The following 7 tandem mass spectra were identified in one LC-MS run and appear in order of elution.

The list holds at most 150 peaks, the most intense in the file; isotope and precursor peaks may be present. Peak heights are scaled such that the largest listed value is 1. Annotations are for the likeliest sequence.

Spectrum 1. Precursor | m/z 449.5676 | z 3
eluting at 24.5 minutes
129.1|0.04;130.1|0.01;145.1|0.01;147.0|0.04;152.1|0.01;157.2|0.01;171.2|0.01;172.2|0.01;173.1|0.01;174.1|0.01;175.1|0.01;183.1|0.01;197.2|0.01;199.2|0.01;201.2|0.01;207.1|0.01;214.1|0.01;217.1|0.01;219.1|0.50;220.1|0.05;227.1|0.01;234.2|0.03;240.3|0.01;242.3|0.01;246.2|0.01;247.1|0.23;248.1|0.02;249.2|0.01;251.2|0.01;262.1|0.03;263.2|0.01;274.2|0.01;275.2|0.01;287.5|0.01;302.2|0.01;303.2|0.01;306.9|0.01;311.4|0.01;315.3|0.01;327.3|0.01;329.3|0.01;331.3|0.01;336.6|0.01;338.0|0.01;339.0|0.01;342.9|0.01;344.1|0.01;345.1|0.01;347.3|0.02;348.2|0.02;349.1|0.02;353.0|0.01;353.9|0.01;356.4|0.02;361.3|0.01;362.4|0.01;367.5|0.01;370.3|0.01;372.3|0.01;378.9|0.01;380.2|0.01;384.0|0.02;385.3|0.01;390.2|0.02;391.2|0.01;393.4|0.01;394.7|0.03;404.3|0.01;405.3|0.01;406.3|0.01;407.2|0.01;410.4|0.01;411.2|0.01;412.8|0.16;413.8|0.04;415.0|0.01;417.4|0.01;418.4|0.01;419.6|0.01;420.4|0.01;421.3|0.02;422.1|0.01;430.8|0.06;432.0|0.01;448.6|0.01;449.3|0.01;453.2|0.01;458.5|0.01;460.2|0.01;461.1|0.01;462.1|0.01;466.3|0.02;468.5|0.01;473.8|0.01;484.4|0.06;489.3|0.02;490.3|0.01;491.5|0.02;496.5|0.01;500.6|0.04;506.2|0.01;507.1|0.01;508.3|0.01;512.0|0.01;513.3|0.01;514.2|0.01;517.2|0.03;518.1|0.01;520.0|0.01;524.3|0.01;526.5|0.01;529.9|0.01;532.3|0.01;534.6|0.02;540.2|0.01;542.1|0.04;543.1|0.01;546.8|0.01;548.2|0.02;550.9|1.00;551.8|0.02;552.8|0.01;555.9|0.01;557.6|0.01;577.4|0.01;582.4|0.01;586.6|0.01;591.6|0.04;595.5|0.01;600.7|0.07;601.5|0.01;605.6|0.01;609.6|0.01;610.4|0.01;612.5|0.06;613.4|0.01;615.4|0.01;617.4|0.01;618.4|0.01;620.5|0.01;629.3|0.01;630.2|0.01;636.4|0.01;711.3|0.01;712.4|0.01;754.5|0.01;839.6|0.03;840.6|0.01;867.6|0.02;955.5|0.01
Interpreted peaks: y1-18 129.1; y1 147.0; a2 219.1; y2 234.2; b2 247.1; y3 347.3; y4 484.4; y9(2+) 550.9; y5 612.5; y5+i 613.4; y7 839.6; y7+i 840.6
Best match: FVTC[+57.0215]QVQHLSK (almost certain)
Modified residues: carbamidomethylation on C4; Elemental formula: C59H95N17O17S; Bond coverage: 7 of 10; Observed mass: 1345.681 Da

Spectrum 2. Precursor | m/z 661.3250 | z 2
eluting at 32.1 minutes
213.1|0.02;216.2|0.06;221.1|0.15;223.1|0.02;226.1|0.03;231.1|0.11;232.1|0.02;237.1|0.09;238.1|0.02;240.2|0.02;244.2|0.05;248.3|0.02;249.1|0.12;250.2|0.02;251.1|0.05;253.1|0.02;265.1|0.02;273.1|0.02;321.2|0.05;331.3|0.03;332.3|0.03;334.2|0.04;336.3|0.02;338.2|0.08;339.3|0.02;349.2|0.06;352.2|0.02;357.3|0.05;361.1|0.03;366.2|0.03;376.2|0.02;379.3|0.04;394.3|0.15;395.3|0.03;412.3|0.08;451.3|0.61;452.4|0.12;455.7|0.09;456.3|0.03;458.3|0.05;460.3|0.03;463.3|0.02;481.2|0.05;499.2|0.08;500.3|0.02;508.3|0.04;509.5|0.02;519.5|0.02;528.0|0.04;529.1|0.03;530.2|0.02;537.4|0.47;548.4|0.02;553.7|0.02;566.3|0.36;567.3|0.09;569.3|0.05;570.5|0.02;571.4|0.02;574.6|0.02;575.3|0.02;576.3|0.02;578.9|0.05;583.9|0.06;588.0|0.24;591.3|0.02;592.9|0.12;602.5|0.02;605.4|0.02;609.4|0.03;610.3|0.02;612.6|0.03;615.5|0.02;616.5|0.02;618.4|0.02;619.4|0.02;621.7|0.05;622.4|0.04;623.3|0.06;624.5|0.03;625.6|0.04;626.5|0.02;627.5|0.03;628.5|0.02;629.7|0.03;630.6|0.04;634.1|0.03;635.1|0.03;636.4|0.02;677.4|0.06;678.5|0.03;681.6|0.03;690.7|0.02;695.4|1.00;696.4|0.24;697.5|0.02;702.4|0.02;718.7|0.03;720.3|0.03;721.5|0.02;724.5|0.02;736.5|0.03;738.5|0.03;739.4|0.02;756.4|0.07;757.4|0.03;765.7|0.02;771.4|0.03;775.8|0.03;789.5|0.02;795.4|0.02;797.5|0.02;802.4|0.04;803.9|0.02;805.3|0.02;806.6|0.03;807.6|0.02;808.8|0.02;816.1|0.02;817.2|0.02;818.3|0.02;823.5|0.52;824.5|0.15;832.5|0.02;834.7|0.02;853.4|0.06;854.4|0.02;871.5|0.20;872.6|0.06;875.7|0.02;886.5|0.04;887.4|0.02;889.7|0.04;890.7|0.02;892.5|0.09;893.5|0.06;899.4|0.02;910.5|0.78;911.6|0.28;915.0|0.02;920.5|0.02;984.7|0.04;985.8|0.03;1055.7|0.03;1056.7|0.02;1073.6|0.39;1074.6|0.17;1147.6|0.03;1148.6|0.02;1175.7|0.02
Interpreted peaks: a2 221.1; b2-18 231.1; b2 249.1; y2 338.2; b3-18 394.3; b3-18+i 395.3; b3 412.3; y3 451.3; y3+i 452.4; y7(2+) 455.7; b4-18 481.2; b4 499.2; b4+i 500.3; y8(2+) 537.4; y4 566.3; y4+i 567.3; y9(2+) 588.0; b5-18 609.4; b5 627.5; y5-18 677.4; y5 695.4; y5+i 696.4; b6-18 738.5; b6 756.4; b6+i 757.4; y6 823.5; y6+i 824.5; b7 871.5; b7+i 872.6; y7-18 892.5; y7 910.5; y7+i 911.6; y8 1073.6; y8+i 1074.6; b9 1147.6; b9+i 1148.6
Best match: FTYSKEDIYR (almost certain)
Modified residues: none; Elemental formula: C61H88N14O19; Bond coverage: 9 of 9; Observed mass: 1320.635 Da

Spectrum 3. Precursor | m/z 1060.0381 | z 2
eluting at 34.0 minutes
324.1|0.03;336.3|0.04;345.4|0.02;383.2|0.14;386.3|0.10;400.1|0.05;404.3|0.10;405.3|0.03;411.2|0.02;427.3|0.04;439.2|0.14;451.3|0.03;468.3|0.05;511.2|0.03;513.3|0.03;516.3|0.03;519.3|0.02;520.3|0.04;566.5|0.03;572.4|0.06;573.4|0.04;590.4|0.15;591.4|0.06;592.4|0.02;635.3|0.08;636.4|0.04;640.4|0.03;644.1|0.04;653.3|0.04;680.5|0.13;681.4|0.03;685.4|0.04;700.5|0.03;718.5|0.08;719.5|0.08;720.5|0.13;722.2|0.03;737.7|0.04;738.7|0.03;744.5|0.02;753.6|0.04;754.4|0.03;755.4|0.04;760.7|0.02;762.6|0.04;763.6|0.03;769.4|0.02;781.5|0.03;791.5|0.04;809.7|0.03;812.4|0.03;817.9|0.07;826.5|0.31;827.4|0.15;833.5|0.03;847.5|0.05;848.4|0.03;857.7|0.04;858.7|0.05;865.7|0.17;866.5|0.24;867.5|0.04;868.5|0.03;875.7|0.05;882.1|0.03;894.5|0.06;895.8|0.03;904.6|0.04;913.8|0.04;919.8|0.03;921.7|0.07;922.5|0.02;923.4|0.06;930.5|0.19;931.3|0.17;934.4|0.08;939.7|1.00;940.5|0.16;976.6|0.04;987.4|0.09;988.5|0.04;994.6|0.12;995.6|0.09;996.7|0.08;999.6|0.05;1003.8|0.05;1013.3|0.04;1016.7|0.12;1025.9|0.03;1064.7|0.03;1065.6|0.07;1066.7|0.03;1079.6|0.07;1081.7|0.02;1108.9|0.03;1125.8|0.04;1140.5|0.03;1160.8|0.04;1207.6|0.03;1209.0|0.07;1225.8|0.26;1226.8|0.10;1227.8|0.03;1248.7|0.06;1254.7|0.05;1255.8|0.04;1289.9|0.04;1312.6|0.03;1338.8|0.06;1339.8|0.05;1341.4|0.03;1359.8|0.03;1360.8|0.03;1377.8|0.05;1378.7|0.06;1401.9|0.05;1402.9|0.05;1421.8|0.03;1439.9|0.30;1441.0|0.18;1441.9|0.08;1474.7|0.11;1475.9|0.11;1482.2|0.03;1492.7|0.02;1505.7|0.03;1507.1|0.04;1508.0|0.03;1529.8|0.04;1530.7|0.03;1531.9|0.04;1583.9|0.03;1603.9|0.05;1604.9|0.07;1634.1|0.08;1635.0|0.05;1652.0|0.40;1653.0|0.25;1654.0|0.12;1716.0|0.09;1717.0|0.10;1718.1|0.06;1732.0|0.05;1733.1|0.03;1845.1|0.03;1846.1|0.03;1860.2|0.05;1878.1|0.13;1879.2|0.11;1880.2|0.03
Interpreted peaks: y3-18 386.3; y3 404.3; y3+i 405.3; b4 468.3; y4 519.3; y5 590.4; y5+i 591.4; b6 680.5; b6+i 681.4; y6 718.5; y12(2+) 720.5; a7 753.6; b7 781.5; y14(2+) 826.5; y7 865.7; a8 866.5; b8 894.5; y16(2+) 939.7; b17(2+) 987.4; y8 994.6; y8+i 995.6; y9 1065.6; y9+i 1066.7; b10 1125.8; y10 1225.8; y10+i 1226.8; b11 1254.7; b11+i 1255.8; y11 1338.8; y11+i 1339.8; b12 1401.9; b12+i 1402.9; y12-18 1421.8; y12 1439.9; y12+i 1441.0; b13 1529.8; b13+i 1530.7; b14-17 1583.9; y14-18 1634.1; y14 1652.0; y14+i 1653.0; b15 1716.0; b15+i 1717.0; b16 1845.1; b16+i 1846.1; y16 1878.1; y16+i 1879.2
Best match: LKPEPDTLC[+57.0215]AEFKADEKK (almost certain)
Modified residues: carbamidomethylation on C9; Elemental formula: C93H151N23O31S; Bond coverage: 14 of 17; Observed mass: 2118.062 Da

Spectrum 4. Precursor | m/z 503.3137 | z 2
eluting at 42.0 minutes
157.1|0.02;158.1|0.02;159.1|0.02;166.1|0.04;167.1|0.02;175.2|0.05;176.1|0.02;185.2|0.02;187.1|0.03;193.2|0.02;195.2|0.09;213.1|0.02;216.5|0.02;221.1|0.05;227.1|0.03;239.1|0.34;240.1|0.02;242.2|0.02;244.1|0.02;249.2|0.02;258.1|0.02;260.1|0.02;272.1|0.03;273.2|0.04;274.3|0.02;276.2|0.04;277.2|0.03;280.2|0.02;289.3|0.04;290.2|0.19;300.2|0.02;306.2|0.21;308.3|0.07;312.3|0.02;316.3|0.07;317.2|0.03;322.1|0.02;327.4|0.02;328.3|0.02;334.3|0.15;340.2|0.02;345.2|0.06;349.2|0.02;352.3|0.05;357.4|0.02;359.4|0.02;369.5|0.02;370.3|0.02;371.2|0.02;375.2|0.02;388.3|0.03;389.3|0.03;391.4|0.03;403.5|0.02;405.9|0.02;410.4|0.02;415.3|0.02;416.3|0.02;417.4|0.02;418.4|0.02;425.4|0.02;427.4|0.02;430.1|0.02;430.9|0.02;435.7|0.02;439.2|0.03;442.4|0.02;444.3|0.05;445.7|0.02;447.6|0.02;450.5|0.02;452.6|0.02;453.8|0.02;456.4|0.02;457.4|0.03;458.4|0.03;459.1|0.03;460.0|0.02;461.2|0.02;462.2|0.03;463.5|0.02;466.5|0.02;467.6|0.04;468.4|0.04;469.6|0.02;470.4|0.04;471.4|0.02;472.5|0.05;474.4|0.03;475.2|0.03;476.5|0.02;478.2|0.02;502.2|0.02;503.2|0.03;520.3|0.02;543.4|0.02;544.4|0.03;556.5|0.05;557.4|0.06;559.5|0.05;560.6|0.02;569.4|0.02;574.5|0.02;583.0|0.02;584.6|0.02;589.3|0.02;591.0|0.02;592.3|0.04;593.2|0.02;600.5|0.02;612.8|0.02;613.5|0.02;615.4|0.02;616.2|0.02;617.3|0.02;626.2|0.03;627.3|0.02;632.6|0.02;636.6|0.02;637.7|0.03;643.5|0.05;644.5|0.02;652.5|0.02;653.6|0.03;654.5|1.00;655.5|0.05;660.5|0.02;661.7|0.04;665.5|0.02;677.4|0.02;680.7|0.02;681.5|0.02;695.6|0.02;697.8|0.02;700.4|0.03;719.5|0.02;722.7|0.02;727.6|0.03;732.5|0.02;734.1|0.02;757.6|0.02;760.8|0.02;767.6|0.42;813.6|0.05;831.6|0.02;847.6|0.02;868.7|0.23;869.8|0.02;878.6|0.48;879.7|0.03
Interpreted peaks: y1 175.2; b2-18 221.1; b2 239.1; b3-18 334.3; y3 345.2; b3 352.3; b5-18 544.4; y5 557.4; b6-18 643.5; b6-18+i 644.5; y6 654.5; y6+i 655.5; y7 767.6; b8-18 813.6; y8 868.7; y8+i 869.8
Best match: HTLPLVGLR (almost certain)
Modified residues: none; Elemental formula: C46H80N14O11; Bond coverage: 6 of 8; Source protein: Protein disulfide-isomerase A4 (JEQ12_015860, A0A6P7E144); Observed mass: 1004.613 Da

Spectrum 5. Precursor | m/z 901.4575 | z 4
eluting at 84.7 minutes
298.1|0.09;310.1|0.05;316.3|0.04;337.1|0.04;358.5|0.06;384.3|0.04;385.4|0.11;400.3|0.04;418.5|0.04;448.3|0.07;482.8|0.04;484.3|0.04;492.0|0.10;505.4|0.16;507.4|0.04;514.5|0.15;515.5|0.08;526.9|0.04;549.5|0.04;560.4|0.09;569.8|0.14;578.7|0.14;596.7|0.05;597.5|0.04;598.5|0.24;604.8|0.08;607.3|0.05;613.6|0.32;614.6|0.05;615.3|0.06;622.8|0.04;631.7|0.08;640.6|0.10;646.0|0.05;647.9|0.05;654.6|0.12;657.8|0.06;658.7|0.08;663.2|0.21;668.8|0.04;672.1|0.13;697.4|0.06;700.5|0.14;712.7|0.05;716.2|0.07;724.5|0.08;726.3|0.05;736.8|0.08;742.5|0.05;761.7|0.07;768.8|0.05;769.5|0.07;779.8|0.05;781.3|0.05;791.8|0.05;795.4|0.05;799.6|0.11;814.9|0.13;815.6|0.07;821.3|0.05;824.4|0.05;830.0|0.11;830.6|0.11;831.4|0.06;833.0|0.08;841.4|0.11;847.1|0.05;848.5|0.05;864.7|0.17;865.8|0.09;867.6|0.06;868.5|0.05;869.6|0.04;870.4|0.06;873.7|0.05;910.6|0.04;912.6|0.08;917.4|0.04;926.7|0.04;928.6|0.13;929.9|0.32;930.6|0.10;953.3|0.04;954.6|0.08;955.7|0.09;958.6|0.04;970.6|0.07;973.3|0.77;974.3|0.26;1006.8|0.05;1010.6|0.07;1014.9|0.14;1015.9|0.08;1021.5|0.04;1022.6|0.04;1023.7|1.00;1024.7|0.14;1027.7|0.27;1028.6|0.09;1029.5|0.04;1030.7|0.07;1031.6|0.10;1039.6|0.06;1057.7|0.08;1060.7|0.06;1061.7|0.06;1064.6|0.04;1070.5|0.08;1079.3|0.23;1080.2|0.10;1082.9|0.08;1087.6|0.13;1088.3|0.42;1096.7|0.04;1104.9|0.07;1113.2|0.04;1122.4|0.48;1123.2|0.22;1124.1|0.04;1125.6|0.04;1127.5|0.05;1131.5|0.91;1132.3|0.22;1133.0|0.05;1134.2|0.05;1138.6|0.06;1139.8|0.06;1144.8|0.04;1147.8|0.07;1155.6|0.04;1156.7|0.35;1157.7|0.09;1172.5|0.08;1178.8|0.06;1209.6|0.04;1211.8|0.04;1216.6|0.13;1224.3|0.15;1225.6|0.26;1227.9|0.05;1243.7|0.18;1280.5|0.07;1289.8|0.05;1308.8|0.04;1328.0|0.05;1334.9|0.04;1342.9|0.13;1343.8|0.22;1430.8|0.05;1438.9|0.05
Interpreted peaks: b9(2+) 514.5; y4 560.4; b12(2+) 672.1; b6 700.5; b15(2+) 830.0; b16-18(2+) 864.7; b8 928.6; y15(2+) or y7 929.9; y16(2+) 973.3; y17(2+) 1023.7; b9 1027.7; b9+i 1028.6; y8 1030.7; y18(2+) 1087.6; y19-18(2+) 1122.4; y19(2+) 1131.5; b10 1156.7; b10+i 1157.7; y21(2+) 1224.3; b11 1243.7; b12 1342.9
Best match: SVEDLRNNVESVSQTSSSTFEYITQLKNIWK (almost certain)
Modified residues: none; Elemental formula: C157H248N42O55; Bond coverage: 11 of 30; Observed mass: 3601.801 Da

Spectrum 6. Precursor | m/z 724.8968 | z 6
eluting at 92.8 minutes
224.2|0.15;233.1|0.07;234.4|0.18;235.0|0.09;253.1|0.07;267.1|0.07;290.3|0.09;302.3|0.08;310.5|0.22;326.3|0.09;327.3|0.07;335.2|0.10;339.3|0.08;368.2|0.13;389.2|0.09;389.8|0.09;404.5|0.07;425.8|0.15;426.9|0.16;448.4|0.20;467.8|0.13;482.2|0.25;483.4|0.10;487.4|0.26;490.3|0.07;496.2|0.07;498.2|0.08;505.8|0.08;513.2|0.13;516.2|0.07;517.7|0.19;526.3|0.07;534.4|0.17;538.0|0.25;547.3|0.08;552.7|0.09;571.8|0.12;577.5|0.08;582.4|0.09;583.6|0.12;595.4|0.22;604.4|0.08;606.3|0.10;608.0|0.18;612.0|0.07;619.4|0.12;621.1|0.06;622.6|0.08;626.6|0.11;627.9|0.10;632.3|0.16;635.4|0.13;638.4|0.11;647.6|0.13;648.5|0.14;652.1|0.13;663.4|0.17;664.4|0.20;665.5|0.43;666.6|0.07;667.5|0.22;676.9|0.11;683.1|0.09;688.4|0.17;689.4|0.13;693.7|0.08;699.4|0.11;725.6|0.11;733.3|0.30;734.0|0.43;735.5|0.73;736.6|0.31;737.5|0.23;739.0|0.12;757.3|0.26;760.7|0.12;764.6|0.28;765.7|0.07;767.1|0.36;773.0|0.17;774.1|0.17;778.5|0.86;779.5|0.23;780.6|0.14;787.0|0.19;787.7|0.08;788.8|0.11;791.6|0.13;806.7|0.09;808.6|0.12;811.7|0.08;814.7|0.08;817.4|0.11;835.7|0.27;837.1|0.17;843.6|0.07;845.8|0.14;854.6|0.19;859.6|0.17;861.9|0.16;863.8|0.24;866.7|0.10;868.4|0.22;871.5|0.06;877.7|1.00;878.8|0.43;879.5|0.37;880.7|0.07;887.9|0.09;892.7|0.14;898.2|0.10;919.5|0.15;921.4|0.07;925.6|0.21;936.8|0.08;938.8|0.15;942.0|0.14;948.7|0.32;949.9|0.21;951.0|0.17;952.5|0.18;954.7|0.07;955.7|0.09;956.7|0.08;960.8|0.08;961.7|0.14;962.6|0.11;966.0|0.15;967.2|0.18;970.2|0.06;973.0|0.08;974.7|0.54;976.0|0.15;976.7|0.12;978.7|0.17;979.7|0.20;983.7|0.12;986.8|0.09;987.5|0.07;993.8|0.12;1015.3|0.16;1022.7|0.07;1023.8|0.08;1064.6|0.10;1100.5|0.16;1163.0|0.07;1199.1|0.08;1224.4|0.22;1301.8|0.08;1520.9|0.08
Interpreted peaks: b7(2+) 389.8; y4 448.4; b5-18 534.4; y6 648.5; b6 665.5; b6+i 666.6; y7 735.5; y7+i 736.6; b7 778.5; b7+i 779.5; b14(2+) 787.0; b15(2+) 835.7; b8 877.7; b8+i 878.8; b16(2+) or y25(3+) 892.7; y9 948.7; b9 978.7; b18(2+) 1023.8; b11 1163.0
Best match: LLSHTLLVTLAC[+57.0215]HLPNDFTPAVHASLDKFLANVSTVLTSK (almost certain)
Modified residues: carbamidomethylation on C12; Elemental formula: C197H319N51O57S; Bond coverage: 12 of 39; Observed mass: 4343.337 Da

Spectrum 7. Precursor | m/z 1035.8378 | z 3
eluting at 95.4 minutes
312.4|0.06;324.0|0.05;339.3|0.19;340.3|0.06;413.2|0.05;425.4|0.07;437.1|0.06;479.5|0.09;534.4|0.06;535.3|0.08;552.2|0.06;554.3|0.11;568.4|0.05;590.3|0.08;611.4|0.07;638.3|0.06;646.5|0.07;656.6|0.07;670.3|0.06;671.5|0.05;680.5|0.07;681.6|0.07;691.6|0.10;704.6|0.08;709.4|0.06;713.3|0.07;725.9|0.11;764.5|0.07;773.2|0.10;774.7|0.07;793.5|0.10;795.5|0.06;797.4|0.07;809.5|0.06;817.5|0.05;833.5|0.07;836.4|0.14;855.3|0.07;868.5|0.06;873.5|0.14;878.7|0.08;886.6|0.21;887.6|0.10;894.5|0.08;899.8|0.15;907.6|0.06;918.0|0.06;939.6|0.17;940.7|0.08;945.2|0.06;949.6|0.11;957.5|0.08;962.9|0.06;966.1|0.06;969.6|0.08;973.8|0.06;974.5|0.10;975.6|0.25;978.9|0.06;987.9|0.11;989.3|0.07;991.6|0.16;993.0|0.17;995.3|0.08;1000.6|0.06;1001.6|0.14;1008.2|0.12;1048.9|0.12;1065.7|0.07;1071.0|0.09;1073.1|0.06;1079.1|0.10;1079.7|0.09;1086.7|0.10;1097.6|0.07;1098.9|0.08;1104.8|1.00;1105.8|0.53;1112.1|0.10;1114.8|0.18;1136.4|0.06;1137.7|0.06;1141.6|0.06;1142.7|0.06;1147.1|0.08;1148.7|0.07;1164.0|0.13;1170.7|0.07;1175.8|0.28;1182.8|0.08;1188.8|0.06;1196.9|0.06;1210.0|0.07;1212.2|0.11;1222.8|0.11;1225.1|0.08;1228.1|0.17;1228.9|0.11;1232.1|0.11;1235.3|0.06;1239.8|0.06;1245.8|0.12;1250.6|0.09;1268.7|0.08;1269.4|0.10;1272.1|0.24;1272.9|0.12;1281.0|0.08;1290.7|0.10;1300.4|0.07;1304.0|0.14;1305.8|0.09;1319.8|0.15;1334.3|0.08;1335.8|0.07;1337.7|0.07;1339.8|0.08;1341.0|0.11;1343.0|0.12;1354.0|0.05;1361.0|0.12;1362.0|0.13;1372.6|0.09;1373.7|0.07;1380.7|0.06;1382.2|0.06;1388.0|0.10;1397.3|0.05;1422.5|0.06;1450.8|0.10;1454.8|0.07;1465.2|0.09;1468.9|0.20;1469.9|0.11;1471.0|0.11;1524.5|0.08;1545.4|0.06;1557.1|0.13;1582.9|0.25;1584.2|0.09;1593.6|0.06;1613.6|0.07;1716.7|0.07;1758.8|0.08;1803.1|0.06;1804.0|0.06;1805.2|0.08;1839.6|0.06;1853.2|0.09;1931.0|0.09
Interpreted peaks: y6 680.5; y7 793.5; b7-18 795.5; b14(2+) 873.5; b16(2+) 966.1; y19(2+) 1065.7; y10 1104.8; y10+i 1105.8; y11 1175.8; b10 1268.7; y12 1304.0; b23(2+) 1319.8; b11-18 1337.7; y13 1361.0; b12-18 1450.8; b12 1468.9; b12+i 1469.9; b13 1582.9; b15 1803.1; b15+i 1804.0; b16 1931.0
Best match: GFADQFM[+15.9949]YEYSINYGQAPLTLLVGYTK (almost certain)
Modified residues: oxidation on M7; Elemental formula: C145H209N31O43S; Bond coverage: 11 of 26; Observed mass: 3104.492 Da

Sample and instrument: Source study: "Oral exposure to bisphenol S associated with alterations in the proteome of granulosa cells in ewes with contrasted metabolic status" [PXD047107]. Biological source: Ovis aries. The study examines how chronic oral bisphenol S exposure (0 or 50 µg/kg/day) affects the granulosa cell proteome of ewes on restricted or well-fed diets, in a 2x2 design with 4 pooled biological replicates per group. Sample details: strain: Ile-de-France; material: granulosa cells from preovulatory follicles; fraction: gel band 2. The proteins had been digested by trypsin. MS/MS acquired on LTQ Orbitrap Velos. Fragment tolerance: 0.5 m/z.